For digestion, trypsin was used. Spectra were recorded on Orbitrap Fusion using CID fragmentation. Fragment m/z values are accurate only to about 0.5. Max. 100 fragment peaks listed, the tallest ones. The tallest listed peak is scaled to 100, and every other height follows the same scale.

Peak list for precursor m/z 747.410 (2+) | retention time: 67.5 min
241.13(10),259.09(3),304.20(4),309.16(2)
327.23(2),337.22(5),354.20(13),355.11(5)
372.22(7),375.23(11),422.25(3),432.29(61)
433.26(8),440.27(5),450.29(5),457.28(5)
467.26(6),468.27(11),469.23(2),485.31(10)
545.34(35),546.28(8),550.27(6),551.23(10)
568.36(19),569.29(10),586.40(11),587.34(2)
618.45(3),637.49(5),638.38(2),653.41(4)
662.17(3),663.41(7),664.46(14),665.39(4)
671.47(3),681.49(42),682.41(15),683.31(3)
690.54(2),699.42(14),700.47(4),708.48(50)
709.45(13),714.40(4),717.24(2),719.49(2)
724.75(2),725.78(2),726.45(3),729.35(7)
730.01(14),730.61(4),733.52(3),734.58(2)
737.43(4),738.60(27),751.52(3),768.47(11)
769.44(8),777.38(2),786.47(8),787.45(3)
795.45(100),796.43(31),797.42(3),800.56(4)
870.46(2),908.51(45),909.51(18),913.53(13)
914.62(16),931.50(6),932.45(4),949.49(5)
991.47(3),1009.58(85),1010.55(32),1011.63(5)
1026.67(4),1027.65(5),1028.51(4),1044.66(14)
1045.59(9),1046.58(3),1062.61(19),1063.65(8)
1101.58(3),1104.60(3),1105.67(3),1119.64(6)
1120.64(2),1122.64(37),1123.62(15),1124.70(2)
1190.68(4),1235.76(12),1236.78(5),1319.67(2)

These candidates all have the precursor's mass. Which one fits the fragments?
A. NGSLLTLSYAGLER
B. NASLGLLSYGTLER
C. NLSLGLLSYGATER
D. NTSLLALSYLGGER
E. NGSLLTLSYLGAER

E: NGSLLTLSYLGAER. b and y ions that find a matching peak: 20 for A, 5 for B, 6 for C, 5 for D and 24 for E.

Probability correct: 0.99
Fragment annotation: 241.13 b3-H2O, 259.09 b3, 304.20 y2, 354.20 b4-H2O, 372.22 b4, 375.23 y3, 432.29 y4, 433.26 y4 iso1, 457.28 a5, 467.26 b5-H2O, 468.27 b5-NH3, 469.23 b5-NH3 iso1, 485.31 b5, 545.34 y5, 546.28 y5 iso1, 568.36 b6-H2O, 586.40 b6, 587.34 b6 iso1, 618.45 y11^2+, 671.47 a7, 681.49 b7-H2O or y13-H2O^2+, 699.42 b7, 700.47 b7 iso1, 708.48 y6, 709.45 y6 iso1, 738.60 precursor-H2O^2+, 768.47 b8-H2O, 777.38 y7-H2O, 786.47 b8, 787.45 b8 iso1, 795.45 y7, 796.43 y7 iso1, 908.51 y8, 909.51 y8 iso1, 931.50 b9-H2O, 949.49 b9, 991.47 y9-H2O, 1009.58 y9, 1010.55 y9 iso1, 1044.66 b10-H2O, 1062.61 b10, 1063.65 b10 iso1, 1101.58 b11-H2O, 1104.60 y10-H2O, 1119.64 b11, 1120.64 b11 iso1, 1122.64 y10, 1123.62 y10 iso1, 1190.68 b12, 1235.76 y11, 1236.78 y11 iso1, 1319.67 b13